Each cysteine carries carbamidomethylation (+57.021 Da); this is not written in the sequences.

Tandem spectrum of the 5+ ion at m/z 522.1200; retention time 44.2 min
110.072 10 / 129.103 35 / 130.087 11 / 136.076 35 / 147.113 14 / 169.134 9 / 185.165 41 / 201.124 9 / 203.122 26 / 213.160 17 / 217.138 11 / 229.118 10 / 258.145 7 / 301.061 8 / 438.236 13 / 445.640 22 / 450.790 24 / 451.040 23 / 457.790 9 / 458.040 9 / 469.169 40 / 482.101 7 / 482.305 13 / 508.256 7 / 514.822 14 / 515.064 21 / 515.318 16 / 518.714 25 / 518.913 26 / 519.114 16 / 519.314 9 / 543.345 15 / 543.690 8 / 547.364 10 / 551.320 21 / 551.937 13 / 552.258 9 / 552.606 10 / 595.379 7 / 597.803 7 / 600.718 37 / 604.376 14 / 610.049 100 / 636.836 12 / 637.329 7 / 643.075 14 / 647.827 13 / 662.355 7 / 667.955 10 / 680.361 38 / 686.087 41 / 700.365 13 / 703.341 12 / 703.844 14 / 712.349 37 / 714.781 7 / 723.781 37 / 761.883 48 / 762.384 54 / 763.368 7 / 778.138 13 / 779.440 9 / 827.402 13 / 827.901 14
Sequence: AELRLLRLKLKVEQHVELYQK
Assignment confidence: 90%
PTMs: none; Mass error: +7.8 ppm; Intensity explained: 45%; Species: Homo sapiens; Measured neutral mass: 2605.564 Da
Peak identities: 110.07 imm. H | 129.10 y1-H2O | 130.09 y1-NH3 | 136.08 imm. Y | 147.11 y1 | 258.15 y2-NH3 | 438.24 y3 | 445.64 b11+++ | 482.10 y19^5 | 482.31 y19^5 isotope | 518.71 prec-NH3^5 | 518.91 prec-NH3^5 isotope | 519.11 prec-NH3^5 2nd isotope | 519.31 prec-NH3^5 3rd isotope | 547.36 b9++ | 551.32 y4 | 610.05 b15+++ | 636.84 y10++ | 643.08 b16+++ | 662.36 y5-H2O | 667.96 b11++ | 680.36 y5 | 686.09 b17+++ | 723.78 b18+++ | 778.14 b19+++

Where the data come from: The analysed material came from Homo sapiens. For digestion, trypsin was used. Which fragmentation method? HCD.